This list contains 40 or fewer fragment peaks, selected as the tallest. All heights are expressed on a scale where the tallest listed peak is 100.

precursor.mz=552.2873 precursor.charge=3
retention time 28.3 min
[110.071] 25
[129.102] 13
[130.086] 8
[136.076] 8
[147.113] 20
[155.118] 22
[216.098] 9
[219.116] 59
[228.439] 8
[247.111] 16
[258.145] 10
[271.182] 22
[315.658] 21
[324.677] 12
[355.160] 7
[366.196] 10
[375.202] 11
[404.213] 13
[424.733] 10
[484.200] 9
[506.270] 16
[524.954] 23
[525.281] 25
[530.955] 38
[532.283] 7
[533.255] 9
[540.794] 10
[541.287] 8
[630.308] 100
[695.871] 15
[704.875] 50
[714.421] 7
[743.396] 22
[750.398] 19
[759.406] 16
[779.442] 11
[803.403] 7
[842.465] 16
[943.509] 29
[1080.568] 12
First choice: M[Oxidation]VSQIHTVIPEGAEK
Estimated confidence: 99%
Other candidates: n/a
Modifications: oxidation on M1 | Formula: C71H119N19O24S | Mass error: +0.3 ppm | Share of listed intensity explained: 68% | Bond coverage: 9 of 14 | Protein: Macrophage mannose receptor 1 (Mrc1, D3ZD31) | Species: Rattus norvegicus | Residues whose order the peaks leave open: M1-V2, S3-I5, G12-E14
Annotated peaks: {"110.071": "immonium H", "129.102": "y(1)-H2O", "130.086": "y(1)-NH3", "147.113": "y(1)", "216.098": "int(SQ)", "219.116": "a(2)", "247.111": "b(2)", "258.145": "y(2)-H2O", "315.658": "y(6) 2+", "355.160": "int(PEGA)", "404.213": "y(4)", "484.200": "int(PEGAE)", "530.955": "parent-CH4SO 3+", "533.255": "y(5)", "540.794": "y(10) 2+", "630.308": "y(6)", "695.871": "y(13)-H2O 2+", "704.875": "y(13) 2+", "743.396": "y(7)", "842.465": "y(8)", "943.509": "y(9)", "1080.568": "y(10)"}

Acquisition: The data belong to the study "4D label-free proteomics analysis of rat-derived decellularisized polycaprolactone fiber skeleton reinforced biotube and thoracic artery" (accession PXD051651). Organism: Rattus norvegicus. Sample conditions: material: decellularized polycaprolactone fiber reinforced biotube. For digestion, trypsin was used. The spectra come from Orbitrap Fusion, and fragmentation was by HCD.